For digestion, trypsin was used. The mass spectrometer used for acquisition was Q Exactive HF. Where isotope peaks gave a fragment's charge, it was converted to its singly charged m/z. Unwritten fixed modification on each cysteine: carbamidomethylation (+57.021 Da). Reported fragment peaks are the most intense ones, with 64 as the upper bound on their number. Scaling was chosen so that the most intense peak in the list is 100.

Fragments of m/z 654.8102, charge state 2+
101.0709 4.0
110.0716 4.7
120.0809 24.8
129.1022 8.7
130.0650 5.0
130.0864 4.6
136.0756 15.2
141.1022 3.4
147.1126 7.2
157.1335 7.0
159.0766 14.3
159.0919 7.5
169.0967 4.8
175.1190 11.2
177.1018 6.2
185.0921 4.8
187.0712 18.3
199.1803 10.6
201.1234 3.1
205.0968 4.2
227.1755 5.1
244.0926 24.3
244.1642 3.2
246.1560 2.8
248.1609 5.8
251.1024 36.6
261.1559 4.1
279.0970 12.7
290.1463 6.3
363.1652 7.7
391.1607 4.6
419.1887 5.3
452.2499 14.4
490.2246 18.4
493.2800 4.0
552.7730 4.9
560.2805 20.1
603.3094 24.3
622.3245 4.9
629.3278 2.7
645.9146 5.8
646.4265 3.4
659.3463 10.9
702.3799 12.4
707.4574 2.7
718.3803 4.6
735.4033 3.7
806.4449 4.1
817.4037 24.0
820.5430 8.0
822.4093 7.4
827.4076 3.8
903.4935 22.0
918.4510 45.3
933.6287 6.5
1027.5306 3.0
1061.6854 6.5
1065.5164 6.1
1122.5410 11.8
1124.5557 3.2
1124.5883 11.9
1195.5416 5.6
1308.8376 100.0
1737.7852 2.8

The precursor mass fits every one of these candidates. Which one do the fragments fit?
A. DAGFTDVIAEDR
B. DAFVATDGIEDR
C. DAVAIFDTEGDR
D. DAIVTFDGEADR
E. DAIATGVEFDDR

A, i.e. DAGFTDVIAEDR. b and y ions matched in the spectrum: 13 for A, 5 for B, 4 for C, 5 for D and 5 for E.

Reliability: 99%
Explained peaks: 120.0809: imm. F, 159.0766: a2, 175.1190: y1, 187.0712: b2, 244.0926: b3, 290.1463: y2, 363.1652: a4, 391.1607: b4, 419.1887: y3, 490.2246: y4, 552.7730: y10-H2O 2+, 603.3094: y5, 702.3799: y6, 817.4037: y7, 918.4510: y8, 1065.5164: y9, 1122.5410: y10